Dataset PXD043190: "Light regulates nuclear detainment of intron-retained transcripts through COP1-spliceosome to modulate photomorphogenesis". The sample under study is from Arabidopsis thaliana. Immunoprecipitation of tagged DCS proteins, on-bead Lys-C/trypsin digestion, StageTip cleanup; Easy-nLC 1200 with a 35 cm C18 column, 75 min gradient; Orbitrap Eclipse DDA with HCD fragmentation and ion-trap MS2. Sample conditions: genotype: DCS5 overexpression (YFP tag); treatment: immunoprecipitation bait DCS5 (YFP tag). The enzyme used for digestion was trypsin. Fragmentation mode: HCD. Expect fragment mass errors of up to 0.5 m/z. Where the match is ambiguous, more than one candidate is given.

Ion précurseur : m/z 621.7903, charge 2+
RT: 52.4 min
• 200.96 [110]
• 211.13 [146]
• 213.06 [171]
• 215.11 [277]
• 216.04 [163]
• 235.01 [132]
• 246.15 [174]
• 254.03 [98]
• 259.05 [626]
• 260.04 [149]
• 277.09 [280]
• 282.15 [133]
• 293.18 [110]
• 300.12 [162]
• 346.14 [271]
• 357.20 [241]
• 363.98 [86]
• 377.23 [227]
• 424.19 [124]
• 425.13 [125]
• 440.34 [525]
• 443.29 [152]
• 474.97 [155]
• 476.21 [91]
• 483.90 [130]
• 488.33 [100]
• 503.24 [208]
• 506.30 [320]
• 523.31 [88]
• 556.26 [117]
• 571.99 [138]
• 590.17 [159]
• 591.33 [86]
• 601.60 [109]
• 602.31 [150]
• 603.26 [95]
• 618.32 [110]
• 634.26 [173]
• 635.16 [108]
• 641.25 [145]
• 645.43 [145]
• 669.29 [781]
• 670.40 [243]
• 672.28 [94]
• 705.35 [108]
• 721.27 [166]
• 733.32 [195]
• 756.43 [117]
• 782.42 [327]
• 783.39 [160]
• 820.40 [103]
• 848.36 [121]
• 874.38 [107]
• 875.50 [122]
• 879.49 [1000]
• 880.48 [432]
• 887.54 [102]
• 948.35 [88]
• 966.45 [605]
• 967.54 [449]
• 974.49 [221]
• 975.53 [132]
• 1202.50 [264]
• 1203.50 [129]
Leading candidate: EM(ox)SPLYEMVK 99%
Calculated monoisotopic mass: 1241.5672 Da
Bond coverage: 7 of 9
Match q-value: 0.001
Assignments: 246.15 y2; 259.05 b2-H2O; 277.09 b2; 346.14 b3-H2O; 363.98 b3; 377.23 y3; 440.34 y7++; 483.90 y8++; 506.30 y4; 556.26 b5-H2O; 669.29 y5; 670.40 y5 isotope; 782.42 y6; 783.39 y6 isotope; 848.36 b7-H2O; 879.49 y7; 880.48 y7 isotope; 966.45 y8; 967.54 y8 isotope